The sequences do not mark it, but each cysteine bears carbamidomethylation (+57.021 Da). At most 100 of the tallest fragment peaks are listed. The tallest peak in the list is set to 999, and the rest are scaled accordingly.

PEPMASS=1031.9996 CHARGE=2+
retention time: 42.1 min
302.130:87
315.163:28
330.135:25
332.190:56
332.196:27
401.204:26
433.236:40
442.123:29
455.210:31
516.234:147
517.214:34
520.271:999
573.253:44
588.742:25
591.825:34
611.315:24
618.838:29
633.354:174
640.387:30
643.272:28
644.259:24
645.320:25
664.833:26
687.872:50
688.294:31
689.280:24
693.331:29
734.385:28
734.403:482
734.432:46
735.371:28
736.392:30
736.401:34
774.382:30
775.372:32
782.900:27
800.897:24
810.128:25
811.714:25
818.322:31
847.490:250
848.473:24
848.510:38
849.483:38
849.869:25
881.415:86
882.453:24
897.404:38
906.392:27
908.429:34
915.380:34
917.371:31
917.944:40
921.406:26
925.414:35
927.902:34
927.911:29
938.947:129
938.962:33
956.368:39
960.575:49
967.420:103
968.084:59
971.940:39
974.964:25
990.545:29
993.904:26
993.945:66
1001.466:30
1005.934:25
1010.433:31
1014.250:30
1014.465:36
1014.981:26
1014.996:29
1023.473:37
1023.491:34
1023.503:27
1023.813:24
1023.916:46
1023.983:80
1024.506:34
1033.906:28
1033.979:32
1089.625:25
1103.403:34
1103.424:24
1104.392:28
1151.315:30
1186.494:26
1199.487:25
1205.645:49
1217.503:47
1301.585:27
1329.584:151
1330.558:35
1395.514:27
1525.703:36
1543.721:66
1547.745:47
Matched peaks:
ion	m/z
y3 +QGK	332.190
y4 +T	433.236
y5 +S	520.271
y6 +I	633.354
y7 +T	734.403
y8 +I	847.490
y9 +I	960.575
y10 +E	1089.625
y15	1547.745
y15++	774.382
y17++ +VD	881.415
y18++ +D	938.947
b3 +SVD	302.130
b4 +V	401.204
b5 +D	516.234
b6 +G	573.253
b11	1103.403
b13 +II	1329.584
b15 +TI	1543.721
y3-NH3	315.163
b10-H2O	956.368
b12-NH3	1199.487
b15-H2O	1525.703
a13	1301.585
precursor-NH3++	1023.473
First choice: SVDVDGDGNDEIITISTQGK, probability 99%
Molecular formula: C84H139N23O37
Calculated mass: 2061.9702 Da
Precursor error: +7.0 ppm
Explained intensity: 56%
Backbone bonds with an ion: 13 of 19
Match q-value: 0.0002
Source protein: VCBS repeat-containing protein (NEF87_004126, A0ABY6HWT4)
Protein positions: 1836-1855
Species: Candidatus Lokiarchaeum
Residues the ladder does not order: S1-V2, D7-D10, Q18-K20

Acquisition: Taxon: Candidatus Lokiarchaeum ossiferum. Conditions of this sample: material: formaldehyde-crosslinked cell lysate; treatment: anti-Lokiactin antibody pull-down; extract: immunoprecipitation, on-bead digest. Enzyme: trypsin. MS instrument: timsTOF HT.